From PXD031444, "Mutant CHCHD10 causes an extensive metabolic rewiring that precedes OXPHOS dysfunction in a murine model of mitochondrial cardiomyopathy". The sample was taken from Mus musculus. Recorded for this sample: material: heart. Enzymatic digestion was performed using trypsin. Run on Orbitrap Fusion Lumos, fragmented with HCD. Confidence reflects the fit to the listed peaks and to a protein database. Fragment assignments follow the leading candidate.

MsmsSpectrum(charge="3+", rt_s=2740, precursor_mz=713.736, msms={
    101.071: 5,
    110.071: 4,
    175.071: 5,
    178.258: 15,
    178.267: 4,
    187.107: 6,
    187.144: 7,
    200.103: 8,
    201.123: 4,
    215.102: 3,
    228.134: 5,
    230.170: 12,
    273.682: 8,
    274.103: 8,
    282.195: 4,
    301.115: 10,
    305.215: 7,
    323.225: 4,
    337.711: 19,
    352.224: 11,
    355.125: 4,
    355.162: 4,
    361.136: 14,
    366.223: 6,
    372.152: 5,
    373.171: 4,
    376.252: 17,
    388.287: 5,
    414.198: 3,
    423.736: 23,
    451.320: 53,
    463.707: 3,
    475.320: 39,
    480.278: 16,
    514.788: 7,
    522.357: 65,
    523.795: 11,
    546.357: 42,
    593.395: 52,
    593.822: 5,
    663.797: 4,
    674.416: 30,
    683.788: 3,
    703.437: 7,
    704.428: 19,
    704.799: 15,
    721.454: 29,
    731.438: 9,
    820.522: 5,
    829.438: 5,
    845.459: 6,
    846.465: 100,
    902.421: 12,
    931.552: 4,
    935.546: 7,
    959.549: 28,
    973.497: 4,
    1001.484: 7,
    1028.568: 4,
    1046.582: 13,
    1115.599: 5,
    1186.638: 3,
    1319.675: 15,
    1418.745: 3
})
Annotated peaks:
* 101.071 = Imm-Q
* 175.071 = internal-SS
* 187.107 = internal-DV-CO
* 200.103 = internal-AQ
* 201.123 = internal-LS
* 215.102 = internal-DV
* 228.134 = internal-VQ
* 274.103 = internal-SAD
* 301.115 = internal-QGN(+0.98)
* 305.215 = tag ion
* 361.136 = internal-SSAD
* 372.152 = internal-AQGN(+0.98)
* 373.171 = internal-GN(+0.98)LS
* 376.252 = b1
* 414.198 = internal-QGN(+0.98)L
* 451.320 = y1
* 475.320 = b2
* 522.357 = y2
* 546.357 = b3
* 593.395 = y3
* 674.416 = b4
* 703.437 = y4-H2O
* 704.428 = y4-NH3
* 721.454 = y4
* 731.438 = b5
* 820.522 = y5
* 829.438 = b6-NH3
* 846.465 = b6
* 931.552 = a7
* 935.546 = y6
* 959.549 = b7
* 1028.568 = b8-H2O
* 1046.582 = b8
* 1115.599 = b9-H2O
* 1186.638 = b10-H2O
* 1319.675 = b11
* 1418.745 = b12
What it could be:
- (+304.21)-AVAQGN(+0.98)LSSADVQAAK(+304.21), 0.99
Calculated mass: 2138.1828 Da
Explained intensity: 74%
Protein match: Cytochrome b-c1 complex subunit 2, mitochondrial (Uqcrc2, Q9DB77)
Position in protein: 360-375
Taxon: Mus musculus
Neutral mass: 2138.186 Da
Stretches of unproven order: S9-A10